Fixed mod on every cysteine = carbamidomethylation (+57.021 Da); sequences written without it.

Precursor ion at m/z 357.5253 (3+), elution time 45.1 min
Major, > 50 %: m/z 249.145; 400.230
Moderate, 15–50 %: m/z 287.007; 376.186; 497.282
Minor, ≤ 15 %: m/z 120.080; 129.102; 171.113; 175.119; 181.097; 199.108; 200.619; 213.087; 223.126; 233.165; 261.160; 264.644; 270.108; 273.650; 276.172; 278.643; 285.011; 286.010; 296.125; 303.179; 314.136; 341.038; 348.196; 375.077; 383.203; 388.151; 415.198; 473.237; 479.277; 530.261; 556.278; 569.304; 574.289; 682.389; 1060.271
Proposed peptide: IFDPTPPGAR
Reliability: confident
Close rivals: none close
Molecular formula: C49H75N13O14 | Calculated monoisotopic mass: 1069.5556 Da | Bond coverage: 7 of 9 | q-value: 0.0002 | Source protein: Pre-mRNA-splicing factor ATP-dependent RNA helicase-like protein cdc28 (cdc28, Q10752) | Organism: Schizosaccharomyces pombe | Precursor neutral mass: 1069.554 Da | Order not shown by the fragments: I1-F2, G8-A9
Peak identities:
* 120.08 = Imm-F
* 171.11 = int(PT-CO)
* 175.12 = y1
* 181.10 = int(PT-H2O)
* 199.11 = int(PT)
* 200.62 = y4^2
* 213.09 = int(DP)
* 233.17 = a2
* 249.15 = y5^2
* 261.16 = b2
* 296.13 = int(DPT-H2O)
* 303.18 = y3
* 314.14 = int(DPT)
* 348.20 = y7^2
* 376.19 = b3
* 383.20 = y4-NH3
* 400.23 = y4
* 473.24 = b4
* 497.28 = y5
* 556.28 = b5-H2O
* 574.29 = b5

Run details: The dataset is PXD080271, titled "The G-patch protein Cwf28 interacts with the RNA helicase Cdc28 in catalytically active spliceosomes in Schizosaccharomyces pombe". The sample analysed here came from Schizosaccharomyces pombe. Sample details: strain: h- cwf28-TAP::KanMX4; genotype: Cwf28 C-terminally TAP-tagged; material: tandem affinity purification eluate from cells; treatment: bait: Cwf28-TAP; medium: YE + 5S, 32 °C; extract: tandem affinity purification, tryptic digest. Digestion protease: trypsin. The peptide ions were fragmented by HCD; the mass spectrometer was LTQ Orbitrap Elite.